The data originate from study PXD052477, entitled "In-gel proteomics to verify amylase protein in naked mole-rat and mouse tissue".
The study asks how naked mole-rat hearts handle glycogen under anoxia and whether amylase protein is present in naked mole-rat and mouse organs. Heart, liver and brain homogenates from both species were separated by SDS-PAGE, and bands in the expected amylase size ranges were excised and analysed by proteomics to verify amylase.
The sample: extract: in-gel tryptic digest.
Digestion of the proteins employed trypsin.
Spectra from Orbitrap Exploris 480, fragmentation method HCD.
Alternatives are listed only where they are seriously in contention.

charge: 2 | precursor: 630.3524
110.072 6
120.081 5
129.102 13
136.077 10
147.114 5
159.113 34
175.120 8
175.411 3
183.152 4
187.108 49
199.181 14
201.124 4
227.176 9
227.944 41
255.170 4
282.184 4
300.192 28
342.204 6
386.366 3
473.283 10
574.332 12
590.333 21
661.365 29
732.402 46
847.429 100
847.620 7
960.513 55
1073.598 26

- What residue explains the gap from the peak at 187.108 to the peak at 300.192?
  The distance between the peaks is 113.084, which fits the residue mass of leucine or isoleucine (L/I), 113.084.

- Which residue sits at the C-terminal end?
  Arginine, written R.

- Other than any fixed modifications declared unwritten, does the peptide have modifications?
  Modifications to report: none.

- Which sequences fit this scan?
  SVLLDASTGQLR, confident, 99%

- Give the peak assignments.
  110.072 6 none
120.081 5 none
129.102 13 none
136.077 10 none
147.114 5 none
159.113 34 a2
175.120 8 y1
175.411 3 none
183.152 4 none
187.108 49 b2
199.181 14 internal LL-CO
201.124 4 none
227.176 9 internal LL
227.944 41 none
255.170 4 none
282.184 4 b3-H2O
300.192 28 b3
342.204 6 internal LLD
386.366 3 none
473.283 10 y4
574.332 12 y5
590.333 21 none
661.365 29 y6
732.402 46 y7
847.429 100 y8
847.620 7 none
960.513 55 y9
1073.598 26 y10

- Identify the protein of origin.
  Phospholipase B-like (Plbd2, A0AAX6QUV1, Heterocephalus glaber), residues 63 to 74.

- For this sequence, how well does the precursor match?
  theoretical_mz=630.3513; error=+1.7 ppm.

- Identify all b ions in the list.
  b2 and b3.

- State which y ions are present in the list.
  y1, y4, y5, y6, y7, y8, y9 and y10.